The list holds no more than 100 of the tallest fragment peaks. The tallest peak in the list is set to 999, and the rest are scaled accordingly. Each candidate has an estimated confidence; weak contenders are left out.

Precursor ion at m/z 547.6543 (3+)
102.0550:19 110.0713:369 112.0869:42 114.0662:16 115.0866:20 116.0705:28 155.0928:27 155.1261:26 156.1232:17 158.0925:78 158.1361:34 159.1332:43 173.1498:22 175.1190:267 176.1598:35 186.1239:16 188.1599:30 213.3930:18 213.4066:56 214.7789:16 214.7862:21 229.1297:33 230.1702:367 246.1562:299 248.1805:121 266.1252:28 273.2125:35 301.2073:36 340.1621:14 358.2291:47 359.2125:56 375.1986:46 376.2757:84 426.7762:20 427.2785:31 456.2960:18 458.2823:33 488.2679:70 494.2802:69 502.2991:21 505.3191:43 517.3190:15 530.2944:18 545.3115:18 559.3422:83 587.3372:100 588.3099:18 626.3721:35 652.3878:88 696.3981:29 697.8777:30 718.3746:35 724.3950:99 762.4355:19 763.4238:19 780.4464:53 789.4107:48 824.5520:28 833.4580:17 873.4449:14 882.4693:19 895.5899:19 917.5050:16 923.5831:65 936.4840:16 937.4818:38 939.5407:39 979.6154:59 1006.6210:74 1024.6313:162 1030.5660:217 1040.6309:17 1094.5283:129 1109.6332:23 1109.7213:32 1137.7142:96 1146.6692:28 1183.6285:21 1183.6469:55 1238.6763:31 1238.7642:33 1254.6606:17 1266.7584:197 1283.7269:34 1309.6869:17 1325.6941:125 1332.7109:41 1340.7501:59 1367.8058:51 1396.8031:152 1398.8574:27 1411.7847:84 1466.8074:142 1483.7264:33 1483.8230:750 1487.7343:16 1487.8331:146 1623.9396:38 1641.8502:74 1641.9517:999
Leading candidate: (+229.16)-AGHK(+229.16)ATLEEAR
Reliability: very strong
Could also be: none found
Modified residues: a TMT 6/10/11-plex tag on the N-terminus and a TMT 6/10/11-plex tag on K4
Chemical formula: C65[13C]8H123N19[15N]2O21
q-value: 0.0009
Organism: Homo sapiens
Order not shown by the fragments: none
Labelled peaks:
y1: 175.1190
y2: 246.1562
y3: 375.1986
y6: 718.3746
y7: 789.4107
y8: 1146.6692
y9: 1283.7269
y10: 1340.7501
b1: 301.2073
b2: 358.2291
b4++: 426.7762
b5: 923.5831
b6: 1024.6313
b7: 1137.7142
b8: 1266.7584
y1-NH3: 158.0925
y2-NH3: 229.1297
b6-H2O: 1006.6210
a1: 273.2125
a5: 895.5899
a7: 1109.7213
a8: 1238.7642
immonium E: 102.0550
immonium H: 110.0713
immonium R-NH3: 112.0869
intact tag: 230.1702

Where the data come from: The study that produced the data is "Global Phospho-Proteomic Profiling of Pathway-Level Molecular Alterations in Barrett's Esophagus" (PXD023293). Taxon: Homo sapiens. Experimental condition: material: esophageal biopsy; multiplexed: Barrett's esophagus, paired adjacent normal and non-Barrett's control biopsies. Proteolysis was carried out with trypsin. Acquisition was done on Q Exactive HF-X. The software merged each recognised isotope cluster into one peak at charge 1.